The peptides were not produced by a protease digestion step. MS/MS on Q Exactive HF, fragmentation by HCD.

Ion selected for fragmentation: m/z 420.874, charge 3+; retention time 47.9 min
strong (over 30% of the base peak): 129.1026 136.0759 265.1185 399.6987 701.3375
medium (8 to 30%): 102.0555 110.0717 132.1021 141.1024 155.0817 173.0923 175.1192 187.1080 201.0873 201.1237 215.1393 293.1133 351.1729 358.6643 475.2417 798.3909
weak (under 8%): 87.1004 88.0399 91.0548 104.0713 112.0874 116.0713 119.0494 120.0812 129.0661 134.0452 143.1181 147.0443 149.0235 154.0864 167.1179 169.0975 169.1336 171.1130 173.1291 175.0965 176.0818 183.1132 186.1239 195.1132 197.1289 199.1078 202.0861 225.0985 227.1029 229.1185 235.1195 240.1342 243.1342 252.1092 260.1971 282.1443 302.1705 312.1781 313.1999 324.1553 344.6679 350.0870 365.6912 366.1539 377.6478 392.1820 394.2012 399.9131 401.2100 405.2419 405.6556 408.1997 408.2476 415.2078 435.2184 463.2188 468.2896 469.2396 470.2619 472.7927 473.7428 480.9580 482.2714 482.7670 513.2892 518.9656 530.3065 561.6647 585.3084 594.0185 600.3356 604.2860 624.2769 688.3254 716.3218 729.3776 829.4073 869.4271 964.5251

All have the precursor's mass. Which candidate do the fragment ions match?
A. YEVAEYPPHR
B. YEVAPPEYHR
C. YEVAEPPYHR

B

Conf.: near certain
Marked peaks:
102.0555 → imm E
110.0717 → imm H
112.0874 → imm R-NH3
136.0759 → imm Y
141.1024 → internal AP-CO
143.1181 → internal VA-CO
167.1179 → internal PP-CO
169.0975 → internal AP
171.1130 → internal VA
175.1192 → y1
195.1132 → internal PP
199.1078 → internal PE-CO
201.1237 → internal EV-CO
227.1029 → internal PE
229.1185 → internal EV
265.1185 → a2
293.1133 → b2
312.1781 → y2
324.1553 → internal PPE
351.1729 → y5^2
392.1820 → b3
399.6987 → y6^2
435.2184 → y7^2
463.2188 → b4
475.2417 → y3
604.2860 → y4
624.2769 → internal PPEYH
701.3375 → y5
798.3909 → y6
869.4271 → y7